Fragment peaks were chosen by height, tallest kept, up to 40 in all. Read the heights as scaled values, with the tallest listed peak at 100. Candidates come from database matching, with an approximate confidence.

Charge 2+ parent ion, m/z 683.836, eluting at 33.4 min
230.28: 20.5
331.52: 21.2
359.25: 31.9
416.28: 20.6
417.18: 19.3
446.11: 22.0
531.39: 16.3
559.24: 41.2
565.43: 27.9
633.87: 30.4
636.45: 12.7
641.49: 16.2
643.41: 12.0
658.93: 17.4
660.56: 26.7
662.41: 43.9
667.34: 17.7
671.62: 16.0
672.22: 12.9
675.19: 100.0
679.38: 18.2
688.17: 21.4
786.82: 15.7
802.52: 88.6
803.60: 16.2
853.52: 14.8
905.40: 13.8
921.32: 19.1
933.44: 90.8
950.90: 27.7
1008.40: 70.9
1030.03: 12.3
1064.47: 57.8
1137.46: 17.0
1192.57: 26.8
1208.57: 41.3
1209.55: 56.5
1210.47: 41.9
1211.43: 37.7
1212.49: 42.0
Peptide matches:
* [+229.1629]-ESLENMMQR 0.99
Elemental formula: C52[13C]4H96N15[15N]O19S2; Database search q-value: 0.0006; Protein match: Citron Rho-interacting kinase (Cit, P49025); Residues: 781-789; Organism: Mus musculus; Neutral mass: 1365.657 Da; Order taken from the database: none
Fragment assignments:
230.28: 20.5 <?>
331.52: 21.2 <?>
359.25: 31.9 <b1>
416.28: 20.6 <y3-H2O>
417.18: 19.3 <?>
446.11: 22.0 <b2>
531.39: 16.3 <a3>
559.24: 41.2 <b3>
565.43: 27.9 <y4>
633.87: 30.4 <?>
636.45: 12.7 <?>
641.49: 16.2 <?>
643.41: 12.0 <?>
658.93: 17.4 <?>
660.56: 26.7 <?>
662.41: 43.9 <?>
667.34: 17.7 <?>
671.62: 16.0 <?>
672.22: 12.9 <?>
675.19: 100.0 <prec-H2O^2>
679.38: 18.2 <y5>
688.17: 21.4 <b4>
786.82: 15.7 <?>
802.52: 88.6 <b5>
803.60: 16.2 <b5 M+1>
853.52: 14.8 <?>
905.40: 13.8 <a6>
921.32: 19.1 <y7>
933.44: 90.8 <b6>
950.90: 27.7 <?>
1008.40: 70.9 <y8>
1030.03: 12.3 <?>
1064.47: 57.8 <b7>
1137.46: 17.0 <?>
1192.57: 26.8 <b8>
1208.57: 41.3 <?>
1209.55: 56.5 <?>
1210.47: 41.9 <?>
1211.43: 37.7 <?>
1212.49: 42.0 <?>

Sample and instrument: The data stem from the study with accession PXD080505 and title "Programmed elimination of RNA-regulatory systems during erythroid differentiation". Species in the dataset: Homo sapiens and Mus musculus. Conditions of this sample: material: sorted blood reticulocytes; method: TMT multiplexed, SPS-MS3 with FAIMS; fraction: BPRP fraction 12. The enzyme used for digestion was trypsin. Fragmentation: CID. Fragments were measured at unit resolution, so match them within 0.5 m/z.